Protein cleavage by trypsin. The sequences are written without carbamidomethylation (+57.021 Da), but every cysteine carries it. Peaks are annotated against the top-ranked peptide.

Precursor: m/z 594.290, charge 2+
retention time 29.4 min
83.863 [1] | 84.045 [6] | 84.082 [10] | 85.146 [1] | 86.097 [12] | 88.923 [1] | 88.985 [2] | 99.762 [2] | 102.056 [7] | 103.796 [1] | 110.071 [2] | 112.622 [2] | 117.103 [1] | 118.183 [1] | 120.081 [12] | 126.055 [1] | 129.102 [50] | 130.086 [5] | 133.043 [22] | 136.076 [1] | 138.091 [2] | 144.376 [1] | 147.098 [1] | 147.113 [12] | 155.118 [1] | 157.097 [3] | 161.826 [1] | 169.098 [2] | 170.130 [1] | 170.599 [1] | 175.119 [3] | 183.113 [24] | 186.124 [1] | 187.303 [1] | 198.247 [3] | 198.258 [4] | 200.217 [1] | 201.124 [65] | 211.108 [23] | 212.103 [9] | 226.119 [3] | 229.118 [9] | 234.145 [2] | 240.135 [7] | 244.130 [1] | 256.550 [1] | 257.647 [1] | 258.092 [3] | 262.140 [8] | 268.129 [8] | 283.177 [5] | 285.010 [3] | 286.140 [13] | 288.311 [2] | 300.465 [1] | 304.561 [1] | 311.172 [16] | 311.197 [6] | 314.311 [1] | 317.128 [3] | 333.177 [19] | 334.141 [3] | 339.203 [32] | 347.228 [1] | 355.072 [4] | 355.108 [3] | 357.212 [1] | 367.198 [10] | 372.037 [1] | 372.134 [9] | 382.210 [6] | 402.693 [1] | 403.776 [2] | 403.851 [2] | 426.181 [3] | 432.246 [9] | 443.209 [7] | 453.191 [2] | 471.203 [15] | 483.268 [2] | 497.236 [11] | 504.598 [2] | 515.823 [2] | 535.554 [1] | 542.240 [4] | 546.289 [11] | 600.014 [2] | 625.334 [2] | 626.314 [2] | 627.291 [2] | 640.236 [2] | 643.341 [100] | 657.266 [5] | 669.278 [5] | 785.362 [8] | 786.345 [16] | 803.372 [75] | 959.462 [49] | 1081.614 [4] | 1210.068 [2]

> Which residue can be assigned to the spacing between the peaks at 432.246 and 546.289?
The gap amounts to 114.043; the matching residue is asparagine (N) at residue mass 114.043.

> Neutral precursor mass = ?
Taking the proton mass 1.00728 off the m/z and then multiplying by 2 gives 1186.565 Da.

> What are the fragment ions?
147.113 = y1 +K | 262.140 = y2 +D | 333.177 = y3 +A | 432.246 = y4 +V | 546.289 = y5 +N | 643.341 = y6 +P | 803.372 = y7 +C | 959.462 = y9 +GV | 229.118 = b2 +EV | 286.140 = b3 +G | 129.102 = y1-H2O | 130.086 = y1-NH3 | 244.130 = y2-H2O | 625.334 = y6-H2O | 626.314 = y6-NH3 | 785.362 = y7-H2O | 786.345 = y7-NH3 | 443.209 = y8-NH3++ | 211.108 = b2-H2O | 268.129 = b3-H2O | 367.198 = b4-H2O | 102.056 = a1 | 201.124 = a2 | 157.097 = VG internal | 212.103 = PN internal | 258.092 = CP internal | 311.172 = PNV internal | 317.128 = GVC internal | 372.134 = CPN internal | 382.210 = PNVA internal | 471.203 = VCPN internal | 497.236 = PNVAD internal | 84.045 = imm E-H2O | 84.082 = imm K-NH3 | 133.043 = imm C(cam)

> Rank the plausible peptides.
EVGVCPNVADK
Probability: 99%

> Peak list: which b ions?
b2 and b3.

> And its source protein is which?
16 kDa calcium-binding protein (Q07167), residues 33 to 43.